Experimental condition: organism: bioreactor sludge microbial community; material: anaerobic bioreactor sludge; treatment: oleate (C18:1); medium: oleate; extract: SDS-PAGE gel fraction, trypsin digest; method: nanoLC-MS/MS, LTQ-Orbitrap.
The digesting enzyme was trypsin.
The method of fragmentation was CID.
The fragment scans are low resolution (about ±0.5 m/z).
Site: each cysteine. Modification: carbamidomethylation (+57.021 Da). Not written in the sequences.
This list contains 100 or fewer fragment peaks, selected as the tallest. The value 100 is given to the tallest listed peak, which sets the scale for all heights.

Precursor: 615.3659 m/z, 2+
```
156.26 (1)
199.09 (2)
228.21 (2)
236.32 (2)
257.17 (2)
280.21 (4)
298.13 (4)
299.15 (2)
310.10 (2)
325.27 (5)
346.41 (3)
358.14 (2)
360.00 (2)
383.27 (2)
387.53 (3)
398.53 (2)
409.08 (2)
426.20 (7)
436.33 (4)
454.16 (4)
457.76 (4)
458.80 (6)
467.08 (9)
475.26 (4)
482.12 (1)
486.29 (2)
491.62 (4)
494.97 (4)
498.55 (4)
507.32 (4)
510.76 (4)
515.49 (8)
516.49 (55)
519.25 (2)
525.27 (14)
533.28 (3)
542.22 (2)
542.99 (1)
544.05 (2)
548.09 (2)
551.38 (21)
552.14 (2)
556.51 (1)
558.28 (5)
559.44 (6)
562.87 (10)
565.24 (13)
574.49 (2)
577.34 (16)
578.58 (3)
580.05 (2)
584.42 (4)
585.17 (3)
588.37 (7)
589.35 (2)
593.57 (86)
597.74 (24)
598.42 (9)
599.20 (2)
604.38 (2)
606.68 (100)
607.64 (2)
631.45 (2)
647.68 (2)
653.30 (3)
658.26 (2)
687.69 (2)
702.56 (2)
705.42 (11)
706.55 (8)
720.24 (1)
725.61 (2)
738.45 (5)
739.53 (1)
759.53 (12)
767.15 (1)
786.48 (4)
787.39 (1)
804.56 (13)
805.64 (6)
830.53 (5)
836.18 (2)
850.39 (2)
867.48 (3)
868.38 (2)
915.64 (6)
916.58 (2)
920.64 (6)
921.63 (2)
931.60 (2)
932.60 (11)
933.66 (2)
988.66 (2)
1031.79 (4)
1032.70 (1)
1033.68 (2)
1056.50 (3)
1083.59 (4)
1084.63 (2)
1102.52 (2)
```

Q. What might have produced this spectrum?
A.
#1 TPVQVKPGIYK 0.99

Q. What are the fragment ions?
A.
- 606.68: p-H2O++
- 516.49: y9++
- 577.34: y5
- 525.27: b5
- 565.24: y10++
- 804.56: y7
- 705.42: y6
- 932.60: y8
- 467.08: y8++
- 426.20: b4
- 805.64: y7 13C
- 920.64: b9
- 1083.59: b10
- 786.48: y7-H2O
- 280.21: b3-H2O
- 298.13: b3
- 507.32: b5-H2O
- 933.66: y8 13C
- 1084.63: b10 13C
- 199.09: b2
- 921.63: b9 13C
- 787.39: y7-H2O 13C